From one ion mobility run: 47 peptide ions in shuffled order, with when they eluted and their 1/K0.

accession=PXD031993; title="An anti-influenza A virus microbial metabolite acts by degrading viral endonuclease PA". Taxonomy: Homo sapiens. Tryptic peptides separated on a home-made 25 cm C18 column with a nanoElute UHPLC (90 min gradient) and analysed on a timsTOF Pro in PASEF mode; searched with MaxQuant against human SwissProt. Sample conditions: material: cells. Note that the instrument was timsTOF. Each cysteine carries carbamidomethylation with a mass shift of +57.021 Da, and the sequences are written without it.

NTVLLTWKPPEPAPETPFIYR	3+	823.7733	74.0	0.940
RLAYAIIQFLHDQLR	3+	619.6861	75.7	0.937
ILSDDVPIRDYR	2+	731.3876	36.5	1.042
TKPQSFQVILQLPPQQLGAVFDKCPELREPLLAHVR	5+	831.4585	78.3	1.033
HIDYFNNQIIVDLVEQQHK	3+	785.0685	70.9	1.024
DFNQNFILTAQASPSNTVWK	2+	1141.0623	72.7	1.259
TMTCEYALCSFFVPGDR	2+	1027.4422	75.3	1.185
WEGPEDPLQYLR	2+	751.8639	69.7	1.032
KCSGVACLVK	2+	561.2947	14.5	0.892
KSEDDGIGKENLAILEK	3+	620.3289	34.9	0.870
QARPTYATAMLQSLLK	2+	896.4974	68.6	1.147
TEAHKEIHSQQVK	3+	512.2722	6.3	0.813
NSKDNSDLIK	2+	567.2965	20.2	0.920
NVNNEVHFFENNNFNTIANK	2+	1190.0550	51.9	1.272
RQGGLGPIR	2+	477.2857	11.9	0.827
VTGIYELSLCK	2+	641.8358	50.9	0.954
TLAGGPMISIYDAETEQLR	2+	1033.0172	71.3	1.195
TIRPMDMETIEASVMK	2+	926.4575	60.4	1.159
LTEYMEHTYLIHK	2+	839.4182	32.4	1.105
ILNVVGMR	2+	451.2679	39.4	0.810
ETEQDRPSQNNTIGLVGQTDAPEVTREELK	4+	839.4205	41.2	1.006
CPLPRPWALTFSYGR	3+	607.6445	65.1	0.846
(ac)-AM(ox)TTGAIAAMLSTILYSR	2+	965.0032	66.4	1.292
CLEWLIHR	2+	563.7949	48.9	0.900
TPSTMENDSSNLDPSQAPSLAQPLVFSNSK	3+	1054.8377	63.9	1.067
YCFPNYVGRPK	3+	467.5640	33.1	0.790
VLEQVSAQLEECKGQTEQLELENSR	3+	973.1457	48.2	1.033
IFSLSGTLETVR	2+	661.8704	61.2	0.972
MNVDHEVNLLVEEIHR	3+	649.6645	61.0	0.911
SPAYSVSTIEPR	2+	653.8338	32.7	0.968
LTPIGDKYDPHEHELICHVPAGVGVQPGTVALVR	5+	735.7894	53.1	1.015
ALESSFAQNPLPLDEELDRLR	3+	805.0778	71.4	0.956
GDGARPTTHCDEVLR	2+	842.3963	9.0	1.062
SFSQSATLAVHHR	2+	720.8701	13.9	1.054
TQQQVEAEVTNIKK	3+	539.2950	20.2	0.845
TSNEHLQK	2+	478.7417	4.0	0.832
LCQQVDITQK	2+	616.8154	18.7	0.927
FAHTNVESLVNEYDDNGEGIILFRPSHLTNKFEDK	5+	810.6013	66.3	1.000
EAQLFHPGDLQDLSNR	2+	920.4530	47.9	1.139
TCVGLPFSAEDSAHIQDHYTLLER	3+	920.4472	59.7	1.104
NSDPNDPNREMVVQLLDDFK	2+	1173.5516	78.8	1.257
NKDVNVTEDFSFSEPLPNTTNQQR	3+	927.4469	52.1	0.987
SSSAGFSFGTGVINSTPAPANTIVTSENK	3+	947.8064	64.2	1.039
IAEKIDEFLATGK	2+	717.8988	45.6	1.031
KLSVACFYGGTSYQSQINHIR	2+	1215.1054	44.8	1.289
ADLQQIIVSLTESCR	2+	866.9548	85.2	1.097
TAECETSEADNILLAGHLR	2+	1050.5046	48.8	1.249